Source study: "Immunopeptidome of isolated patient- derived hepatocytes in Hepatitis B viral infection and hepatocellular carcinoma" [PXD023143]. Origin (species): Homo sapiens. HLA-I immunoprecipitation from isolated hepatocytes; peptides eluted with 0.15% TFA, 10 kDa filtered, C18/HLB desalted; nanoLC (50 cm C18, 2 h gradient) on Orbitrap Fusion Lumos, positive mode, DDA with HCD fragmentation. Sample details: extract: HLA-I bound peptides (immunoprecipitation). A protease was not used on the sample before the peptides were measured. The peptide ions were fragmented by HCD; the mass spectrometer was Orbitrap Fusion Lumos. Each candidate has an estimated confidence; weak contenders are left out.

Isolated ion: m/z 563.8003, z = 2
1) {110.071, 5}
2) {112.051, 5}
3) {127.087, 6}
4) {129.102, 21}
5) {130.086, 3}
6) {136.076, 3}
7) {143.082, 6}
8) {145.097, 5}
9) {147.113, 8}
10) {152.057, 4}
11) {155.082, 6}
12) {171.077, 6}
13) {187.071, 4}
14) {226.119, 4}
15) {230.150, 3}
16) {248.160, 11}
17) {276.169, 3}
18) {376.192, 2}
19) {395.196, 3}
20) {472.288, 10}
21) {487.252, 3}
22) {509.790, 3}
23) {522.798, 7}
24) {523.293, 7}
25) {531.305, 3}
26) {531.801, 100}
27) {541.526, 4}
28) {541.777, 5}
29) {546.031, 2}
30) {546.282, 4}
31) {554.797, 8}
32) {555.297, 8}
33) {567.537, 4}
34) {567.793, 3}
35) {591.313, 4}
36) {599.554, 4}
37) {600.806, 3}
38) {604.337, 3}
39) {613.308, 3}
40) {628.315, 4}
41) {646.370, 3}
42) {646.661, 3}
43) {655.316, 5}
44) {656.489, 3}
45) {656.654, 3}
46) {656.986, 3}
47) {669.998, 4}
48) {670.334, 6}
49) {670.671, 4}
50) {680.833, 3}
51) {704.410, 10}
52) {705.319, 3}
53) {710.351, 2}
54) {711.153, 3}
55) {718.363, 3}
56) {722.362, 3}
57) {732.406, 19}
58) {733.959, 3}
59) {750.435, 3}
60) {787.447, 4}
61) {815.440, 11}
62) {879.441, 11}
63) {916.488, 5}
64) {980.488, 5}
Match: RITTPYM(ox)TK (almost certain)
Mods: oxidation on M7; Formula: C49H83N13O15S; Backbone bonds with an ion: 4 of 8; Observed mass: 1125.586 Da
Fragment annotation:
129.102 → y_1-H2O
130.086 → y_1-NH3
136.076 → Y immonium
147.113 → y_1
230.150 → y_2-H2O
248.160 → y_2
276.169 → b_5-H2O++
395.196 → y_3
472.288 → b_4
531.801 → precursor-CH4SO++
554.797 → precursor-H2O++
555.297 → precursor-H2O++ iso1
591.313 → y_5-CH4SO
655.316 → y_5
704.410 → a_6
732.406 → b_6
815.440 → b_7-CH4SO
879.441 → b_7
916.488 → b_8-CH4SO
980.488 → b_8